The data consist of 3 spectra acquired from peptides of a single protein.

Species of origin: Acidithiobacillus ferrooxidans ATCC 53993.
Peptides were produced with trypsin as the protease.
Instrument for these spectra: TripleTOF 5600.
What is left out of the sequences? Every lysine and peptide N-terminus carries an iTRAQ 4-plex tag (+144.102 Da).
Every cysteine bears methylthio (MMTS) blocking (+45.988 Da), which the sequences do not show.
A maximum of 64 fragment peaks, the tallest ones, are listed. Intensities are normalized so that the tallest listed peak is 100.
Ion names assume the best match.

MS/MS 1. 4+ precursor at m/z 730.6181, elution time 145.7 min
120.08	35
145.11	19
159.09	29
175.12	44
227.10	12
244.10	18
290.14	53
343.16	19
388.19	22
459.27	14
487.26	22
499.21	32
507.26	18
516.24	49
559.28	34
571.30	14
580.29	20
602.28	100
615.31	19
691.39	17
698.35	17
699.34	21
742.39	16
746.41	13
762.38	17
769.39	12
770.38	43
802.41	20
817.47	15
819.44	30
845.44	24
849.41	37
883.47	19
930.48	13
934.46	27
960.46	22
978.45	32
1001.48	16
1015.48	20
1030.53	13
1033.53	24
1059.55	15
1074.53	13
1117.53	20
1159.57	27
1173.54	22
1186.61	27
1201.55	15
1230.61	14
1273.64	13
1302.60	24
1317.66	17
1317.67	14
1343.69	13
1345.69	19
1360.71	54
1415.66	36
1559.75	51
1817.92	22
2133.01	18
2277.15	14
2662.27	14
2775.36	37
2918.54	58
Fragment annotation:
175.12  y_1
290.14  y_2
516.24  y_4
615.31  y_5
762.38  y_6
849.41  y_7
978.45  y_8
1360.71  y_11
1817.92  y_15
2662.27  y_23
559.28  b_4
1159.57  b_10
580.29  b_10^2
1559.75  b_13
499.21  y_4-17
1230.61  y_10-17
1343.69  y_11-17
698.35  b_5-17
769.39  b_6-17
227.10  PE internal
120.08  imm F
159.09  imm W
145.11  whole tag
Peptide: LEGDRASTQGWVDLLRESFVPEDR, 0.99

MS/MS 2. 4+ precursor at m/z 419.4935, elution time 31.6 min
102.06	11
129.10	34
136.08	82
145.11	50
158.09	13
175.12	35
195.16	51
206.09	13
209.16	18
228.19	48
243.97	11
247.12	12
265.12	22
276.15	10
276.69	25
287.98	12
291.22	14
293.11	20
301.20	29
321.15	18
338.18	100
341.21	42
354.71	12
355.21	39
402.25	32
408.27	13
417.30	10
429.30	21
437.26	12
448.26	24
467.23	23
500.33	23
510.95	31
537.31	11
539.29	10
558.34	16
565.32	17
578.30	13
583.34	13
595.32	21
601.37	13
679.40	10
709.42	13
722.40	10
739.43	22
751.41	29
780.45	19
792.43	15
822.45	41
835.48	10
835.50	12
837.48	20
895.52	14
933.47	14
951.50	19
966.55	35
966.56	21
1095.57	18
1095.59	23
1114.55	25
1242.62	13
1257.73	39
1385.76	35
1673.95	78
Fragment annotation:
175.12  y_1
338.18  y_2
467.23  y_3
739.43  y_4
895.52  y_6
448.26  y_6^2
966.55  y_7
1095.59  y_8
417.30  b_1
209.16  b_1^2
709.42  b_3
355.21  b_3^2
780.45  b_4
837.48  b_5
158.09  y_1-17
321.15  y_2-17
722.40  y_4-17
539.29  y_8-18^2
429.30  GVK internal
500.33  AGVK internal
558.34  GVKE internal
102.06  imm E
136.08  imm Y
145.11  whole tag
Peptide: KYEAGVKEYR, 0.99

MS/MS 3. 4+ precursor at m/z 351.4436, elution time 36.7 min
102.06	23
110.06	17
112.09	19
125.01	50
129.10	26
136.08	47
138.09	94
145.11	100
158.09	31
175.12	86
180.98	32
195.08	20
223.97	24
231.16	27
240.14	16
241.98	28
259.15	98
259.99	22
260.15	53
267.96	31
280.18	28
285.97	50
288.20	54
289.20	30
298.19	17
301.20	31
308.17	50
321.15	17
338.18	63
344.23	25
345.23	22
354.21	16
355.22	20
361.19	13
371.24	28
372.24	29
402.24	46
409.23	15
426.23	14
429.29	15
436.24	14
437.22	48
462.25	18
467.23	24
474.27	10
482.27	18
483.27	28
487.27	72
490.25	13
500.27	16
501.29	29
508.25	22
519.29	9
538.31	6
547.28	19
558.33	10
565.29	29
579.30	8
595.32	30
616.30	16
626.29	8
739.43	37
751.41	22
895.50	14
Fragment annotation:
175.12  y_1
338.18  y_2
467.23  y_3
739.43  y_4
895.50  y_6
308.17  b_1
437.22  b_2
508.25  b_3
158.09  y_1-17
321.15  y_2-17
490.25  b_3-18
280.18  a_1
409.23  a_2
558.33  GVKE internal
136.08  imm Y
145.11  whole tag
Peptide: YEAGVKEYR, 0.99

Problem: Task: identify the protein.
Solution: Ribulose bisphosphate carboxylase large chain 1 (cbbL1, B7JB30).

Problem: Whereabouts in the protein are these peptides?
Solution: KYEAGVKEYR (5-14), YEAGVKEYR (6-14), LEGDRASTQGWVDLLRESFVPEDR (328-351).

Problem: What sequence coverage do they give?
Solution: The covered part amounts to 34 of 473 residues (7%).